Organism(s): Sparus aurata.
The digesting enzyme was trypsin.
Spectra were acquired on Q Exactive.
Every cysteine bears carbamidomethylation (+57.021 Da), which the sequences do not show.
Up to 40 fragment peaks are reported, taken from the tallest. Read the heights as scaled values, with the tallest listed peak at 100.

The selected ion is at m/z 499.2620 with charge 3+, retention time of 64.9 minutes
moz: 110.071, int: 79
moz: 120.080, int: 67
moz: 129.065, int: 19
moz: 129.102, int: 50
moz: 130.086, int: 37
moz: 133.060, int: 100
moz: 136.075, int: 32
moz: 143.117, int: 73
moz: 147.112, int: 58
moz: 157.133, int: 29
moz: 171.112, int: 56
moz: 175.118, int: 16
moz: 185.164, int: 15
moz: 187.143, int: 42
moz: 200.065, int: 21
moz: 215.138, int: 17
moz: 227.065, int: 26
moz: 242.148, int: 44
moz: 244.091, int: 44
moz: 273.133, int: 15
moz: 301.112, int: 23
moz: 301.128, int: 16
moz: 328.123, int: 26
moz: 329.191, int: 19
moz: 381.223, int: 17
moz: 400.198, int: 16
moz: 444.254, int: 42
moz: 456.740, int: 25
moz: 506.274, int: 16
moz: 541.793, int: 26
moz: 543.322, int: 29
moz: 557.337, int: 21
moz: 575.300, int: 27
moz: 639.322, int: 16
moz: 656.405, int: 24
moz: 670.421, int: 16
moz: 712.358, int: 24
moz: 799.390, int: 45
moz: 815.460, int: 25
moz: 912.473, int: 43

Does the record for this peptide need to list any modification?
No.

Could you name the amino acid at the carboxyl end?
K, lysine.

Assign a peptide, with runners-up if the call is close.
DQGIAVLSHGELEK - firm, 99%

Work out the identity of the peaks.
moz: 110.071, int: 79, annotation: imm. H
moz: 120.080, int: 67, annotation: n/a
moz: 129.065, int: 19, annotation: n/a
moz: 129.102, int: 50, annotation: y1-H2O
moz: 130.086, int: 37, annotation: y1-NH3
moz: 133.060, int: 100, annotation: n/a
moz: 136.075, int: 32, annotation: n/a
moz: 143.117, int: 73, annotation: n/a
moz: 147.112, int: 58, annotation: y1
moz: 157.133, int: 29, annotation: n/a
moz: 171.112, int: 56, annotation: n/a
moz: 175.118, int: 16, annotation: n/a
moz: 185.164, int: 15, annotation: n/a
moz: 187.143, int: 42, annotation: n/a
moz: 200.065, int: 21, annotation: n/a
moz: 215.138, int: 17, annotation: n/a
moz: 227.065, int: 26, annotation: b2-NH3
moz: 242.148, int: 44, annotation: int. GIA
moz: 244.091, int: 44, annotation: b2
moz: 273.133, int: 15, annotation: n/a
moz: 301.112, int: 23, annotation: b3
moz: 301.128, int: 16, annotation: n/a
moz: 328.123, int: 26, annotation: n/a
moz: 329.191, int: 19, annotation: n/a
moz: 381.223, int: 17, annotation: n/a
moz: 400.198, int: 16, annotation: y7++
moz: 444.254, int: 42, annotation: n/a
moz: 456.740, int: 25, annotation: y8++
moz: 506.274, int: 16, annotation: y9++
moz: 541.793, int: 26, annotation: y10++
moz: 543.322, int: 29, annotation: n/a
moz: 557.337, int: 21, annotation: n/a
moz: 575.300, int: 27, annotation: y5
moz: 639.322, int: 16, annotation: n/a
moz: 656.405, int: 24, annotation: n/a
moz: 670.421, int: 16, annotation: n/a
moz: 712.358, int: 24, annotation: y6
moz: 799.390, int: 45, annotation: y7
moz: 815.460, int: 25, annotation: n/a
moz: 912.473, int: 43, annotation: y8

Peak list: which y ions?
y1, y5, y6, y7, y8, y9 and y10.

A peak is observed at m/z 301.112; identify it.
The identity of the m/z 301.112 peak is b3: the first 3 residues (DQG), charge 1+.